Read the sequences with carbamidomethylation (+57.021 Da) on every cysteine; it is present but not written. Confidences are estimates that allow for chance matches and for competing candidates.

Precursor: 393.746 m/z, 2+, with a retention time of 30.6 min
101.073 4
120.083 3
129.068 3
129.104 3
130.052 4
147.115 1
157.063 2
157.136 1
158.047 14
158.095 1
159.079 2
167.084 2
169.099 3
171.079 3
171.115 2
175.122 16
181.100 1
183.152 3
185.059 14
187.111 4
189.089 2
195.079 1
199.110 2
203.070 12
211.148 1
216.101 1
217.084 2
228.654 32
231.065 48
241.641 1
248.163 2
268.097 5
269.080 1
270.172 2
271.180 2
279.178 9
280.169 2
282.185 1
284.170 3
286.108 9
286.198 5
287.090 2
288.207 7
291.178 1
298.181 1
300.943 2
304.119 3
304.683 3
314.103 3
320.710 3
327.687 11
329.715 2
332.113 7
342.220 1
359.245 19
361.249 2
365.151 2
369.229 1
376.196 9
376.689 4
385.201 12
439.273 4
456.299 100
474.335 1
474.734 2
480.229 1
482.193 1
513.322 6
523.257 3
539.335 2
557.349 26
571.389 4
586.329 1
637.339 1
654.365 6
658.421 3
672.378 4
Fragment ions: 101.073: a2; 129.068: b2; 129.104: y1-H2O; 147.115: y1; 216.101: b3; 248.163: y2; 286.198: y5²⁺; 320.710: y6-H2O²⁺; 329.715: y6²⁺; 361.249: y3; 474.335: y4; 571.389: y5; 658.421: y6
Interpretation: GASPIITK
Estimated confidence: 90%
Close rivals: none in contention
Elemental formula: C35H63N9O11
Cleavages seen: 6 of 7
Source protein: Large ribosomal subunit protein uL22 (rplV, A0A1D2LCI4)
Protein's organism: Brochothrix thermosphacta
Residues whose order the peaks leave open: G1-A2

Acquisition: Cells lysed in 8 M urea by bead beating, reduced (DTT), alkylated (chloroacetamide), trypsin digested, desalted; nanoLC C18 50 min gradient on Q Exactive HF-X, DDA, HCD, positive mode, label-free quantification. Experimental condition: material: bacterial cells; medium: meat simulation medium; time: exponential growth phase. The digest was prepared with trypsin. How were the spectra acquired? On Q Exactive HF-X, using HCD.